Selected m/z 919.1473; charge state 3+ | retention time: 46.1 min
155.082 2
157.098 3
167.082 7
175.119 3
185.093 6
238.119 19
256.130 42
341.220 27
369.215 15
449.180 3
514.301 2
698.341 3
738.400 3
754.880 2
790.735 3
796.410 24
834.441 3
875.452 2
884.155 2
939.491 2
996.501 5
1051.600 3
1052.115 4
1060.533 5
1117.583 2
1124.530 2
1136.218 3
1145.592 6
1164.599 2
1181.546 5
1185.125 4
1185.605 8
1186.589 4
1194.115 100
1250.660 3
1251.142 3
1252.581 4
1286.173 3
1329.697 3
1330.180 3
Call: PSAIPGLQNQQLLGERGEEHSPLER
Confidence: 99%
Modifications: none | Elemental formula: C117H191N37O40 | Calculated monoisotopic mass: 2754.4049 Da | Mass error: +5.5 ppm | Organism: Homo sapiens | Measured neutral mass: 2754.420 Da
Matched peaks: 155.08 int. PG | 157.10 a2 | 167.08 b2-H2O | 175.12 y1 | 185.09 b2 | 238.12 b3-H2O | 256.13 b3 | 341.22 a4 | 369.22 b4 | 514.30 y4 | 698.34 y12²⁺ | 738.40 y6 | 754.88 y13²⁺ | 875.45 y15²⁺ | 939.49 y16²⁺ | 996.50 y17²⁺ | 1060.53 y18²⁺ | 1117.58 b11-NH3 | 1145.59 y20²⁺ | 1185.61 y21-NH3²⁺ | 1194.12 y21²⁺ | 1250.66 y22²⁺ | 1286.17 y23²⁺ | 1329.70 y24²⁺

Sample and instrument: The sample derives from Homo sapiens. Ion dissociation was performed by HCD.